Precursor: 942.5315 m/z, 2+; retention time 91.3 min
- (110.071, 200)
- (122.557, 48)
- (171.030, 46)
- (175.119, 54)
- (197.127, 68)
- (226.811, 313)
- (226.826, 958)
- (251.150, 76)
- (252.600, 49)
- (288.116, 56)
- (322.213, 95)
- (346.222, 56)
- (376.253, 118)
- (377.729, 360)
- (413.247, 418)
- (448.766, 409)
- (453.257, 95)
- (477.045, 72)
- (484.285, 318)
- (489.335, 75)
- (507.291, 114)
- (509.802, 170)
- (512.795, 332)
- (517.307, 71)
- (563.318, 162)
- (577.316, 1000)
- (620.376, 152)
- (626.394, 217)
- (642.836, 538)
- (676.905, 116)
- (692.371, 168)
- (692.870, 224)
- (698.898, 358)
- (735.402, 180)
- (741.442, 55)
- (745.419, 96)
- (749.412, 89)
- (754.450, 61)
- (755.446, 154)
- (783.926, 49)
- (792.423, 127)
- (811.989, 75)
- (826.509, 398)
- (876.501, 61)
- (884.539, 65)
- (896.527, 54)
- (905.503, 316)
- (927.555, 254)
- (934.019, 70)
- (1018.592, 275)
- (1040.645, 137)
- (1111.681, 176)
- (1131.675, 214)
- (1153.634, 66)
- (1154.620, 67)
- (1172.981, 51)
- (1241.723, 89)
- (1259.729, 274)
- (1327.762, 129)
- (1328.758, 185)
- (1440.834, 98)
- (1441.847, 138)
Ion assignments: 110.071: immonium H, 376.253: b1, 507.291: b2, 620.376: b3, 698.898: b10^2+, 735.402: b4, 755.446: b11^2+, 792.423: b5, 811.989: b12^2+, 876.501: b13^2+, 905.503: b6, 934.019: parent-NH3^2+, 1018.592: b7, 1131.675: b8, 1241.723: b9-H2O, 1259.729: b9
Rank 1: [TMTpro]-AMLN[Deamidated]GILLQHLLEN
Assignment confidence: 99%
Elemental formula: C78[13C]7H143N19[15N]2O24S
Mass error: -1.4 ppm
Share of listed intensity explained: 24%
Bond coverage: 13 of 13
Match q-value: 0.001
Order not shown by the fragments: none

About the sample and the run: Protein cleavage by trypsin. The spectra were recorded on Orbitrap Fusion Lumos.